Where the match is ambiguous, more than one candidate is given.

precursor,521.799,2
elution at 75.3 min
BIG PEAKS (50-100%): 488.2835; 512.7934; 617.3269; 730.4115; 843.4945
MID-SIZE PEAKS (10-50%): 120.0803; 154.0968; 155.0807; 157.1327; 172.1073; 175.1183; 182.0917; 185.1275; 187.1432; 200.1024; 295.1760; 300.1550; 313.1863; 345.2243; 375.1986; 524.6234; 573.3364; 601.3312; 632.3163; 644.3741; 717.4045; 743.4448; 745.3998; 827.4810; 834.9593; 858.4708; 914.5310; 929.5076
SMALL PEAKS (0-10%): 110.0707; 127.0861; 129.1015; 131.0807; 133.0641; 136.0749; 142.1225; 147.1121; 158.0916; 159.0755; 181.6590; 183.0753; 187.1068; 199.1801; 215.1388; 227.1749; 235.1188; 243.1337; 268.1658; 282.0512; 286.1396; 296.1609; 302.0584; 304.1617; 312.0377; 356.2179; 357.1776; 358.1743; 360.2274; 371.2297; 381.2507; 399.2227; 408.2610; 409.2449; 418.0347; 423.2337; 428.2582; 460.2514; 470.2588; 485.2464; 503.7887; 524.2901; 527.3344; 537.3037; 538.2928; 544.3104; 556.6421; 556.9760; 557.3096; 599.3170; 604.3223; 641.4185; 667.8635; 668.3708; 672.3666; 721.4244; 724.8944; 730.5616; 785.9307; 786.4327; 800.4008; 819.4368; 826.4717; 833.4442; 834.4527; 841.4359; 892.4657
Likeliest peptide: LADVALDIGR, 99%
PTMs: none
Calculated monoisotopic mass: 1041.5819 Da
Cleavages seen: 8 of 9
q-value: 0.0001
Protein match: Protein Rv0740 (Rv0740, O53803)
Residues the ladder does not order: I8-G9
Peaks accounted for: a2 (157.1327), y1-17 (158.0916), y1 (175.1183), b2 (185.1275), internal-ADV (286.1396), b3 (300.1550), y3 (345.2243), internal-ADVA (357.1776), a4 (371.2297), b4 (399.2227), y4 (460.2514), b5 (470.2588), p-18^2+ (512.7934), y5 (573.3364), y6 (644.3741), y7 (743.4448), y8-17 (841.4359), y8 (858.4708), y9 (929.5076)
Another precursor seems to contribute: RPSGSFIFAGPSGVGK/3 at m/z 521.95, with y1 (147.1121), b5 (485.2464), y6 (544.3104), y7 (601.3312), b6 (632.3163), y8 (672.3666), b7 (745.3998), y9 (819.4368), b8 (892.4657)

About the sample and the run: The sample comes from Mycobacterium tuberculosis H37Rv. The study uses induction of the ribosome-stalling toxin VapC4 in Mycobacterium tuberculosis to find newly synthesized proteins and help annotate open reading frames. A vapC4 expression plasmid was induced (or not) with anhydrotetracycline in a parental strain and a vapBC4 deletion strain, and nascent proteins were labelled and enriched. The digestion used trypsin. Measured on Orbitrap Eclipse.